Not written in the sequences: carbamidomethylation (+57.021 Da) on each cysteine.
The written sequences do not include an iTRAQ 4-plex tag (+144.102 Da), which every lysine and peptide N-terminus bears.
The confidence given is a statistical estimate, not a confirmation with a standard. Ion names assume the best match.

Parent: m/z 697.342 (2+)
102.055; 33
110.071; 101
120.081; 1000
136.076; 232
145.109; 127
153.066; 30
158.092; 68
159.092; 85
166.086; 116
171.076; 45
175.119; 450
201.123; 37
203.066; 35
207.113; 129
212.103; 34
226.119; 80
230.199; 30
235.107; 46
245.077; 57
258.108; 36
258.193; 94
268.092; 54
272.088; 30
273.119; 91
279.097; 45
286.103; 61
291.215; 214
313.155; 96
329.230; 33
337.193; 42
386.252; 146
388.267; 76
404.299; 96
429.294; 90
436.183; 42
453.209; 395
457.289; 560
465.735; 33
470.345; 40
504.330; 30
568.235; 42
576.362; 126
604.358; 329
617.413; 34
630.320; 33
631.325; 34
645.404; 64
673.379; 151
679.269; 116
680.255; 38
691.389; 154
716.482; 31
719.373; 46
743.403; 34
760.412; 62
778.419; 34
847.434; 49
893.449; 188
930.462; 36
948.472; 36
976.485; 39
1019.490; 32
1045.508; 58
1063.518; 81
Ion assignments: 120.081 immonium F, 457.289 b_4, 604.358 b_5, 893.449 b_8, 691.389 b_6, 673.379 b_6-H2O, 386.252 b_3, 207.113 internal FS-CO, 145.109 tag ion, 576.362 a_5, 166.086 y_1, 313.155 y_2, 258.193 b_1, 429.294 a_4, 1063.518 b_10-H2O, 760.412 b_7-H2O, 235.107 internal FS, 976.485 b_9-H2O, 203.066 internal SD, 778.419 b_7, 329.230 b_2, 230.199 a_1
Best match: LAGAFSSDTSFF
Reliability: very strong, 99%
Chemical formula: C62[13C]3H92N13[15N]O20
Theoretical neutral mass: 1392.6683 Da
Share of listed intensity explained: 53%
Protein: Rab3 GTPase-activating protein catalytic subunit (Rab3gap1, Q80UJ7)
Residues: 970-981
Species: Mus musculus
Measured neutral mass: 1392.669 Da
Order taken from the database: T9-S10

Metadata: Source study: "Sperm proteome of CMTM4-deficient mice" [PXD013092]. Organism: Mus musculus. Conditions of this sample: material: sperm; itraq mix: Cmtm4 knockout and wild type. The proteins had been digested by trypsin. The mass spectrometer was Q Exactive.